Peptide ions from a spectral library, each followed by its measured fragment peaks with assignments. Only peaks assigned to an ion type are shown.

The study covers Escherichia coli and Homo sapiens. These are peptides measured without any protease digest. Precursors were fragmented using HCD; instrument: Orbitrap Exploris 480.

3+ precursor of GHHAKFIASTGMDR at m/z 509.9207
110.07: 96 (immonium H), 175.12: 32 (y1), 195.09: 59 (b2), 478.21: 37 (y4), 579.25: 33 (y5), 611.29: 42 (b12-17^2)
660.34: 52 (b6-18), 666.29: 86 (y6), 737.33: 100 (y7), 850.41: 27 (y8)
P(correct): 0.99

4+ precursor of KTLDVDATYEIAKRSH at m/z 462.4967
110.07: 100 (immonium H), 136.08: 27 (immonium Y), 156.08: 41 (y1), 225.10: 65 (y2-18), 420.74: 17 (y7^2), 458.26: 70 (b4)
502.27: 38 (y8^2), 552.79: 30 (y9^2), 557.33: 25 (b5), 588.31: 26 (y10^2), 598.34: 40 (y5), 645.83: 23 (y11^2)
672.36: 25 (b6), 711.43: 28 (y6), 840.47: 23 (y7)
P(correct): 0.99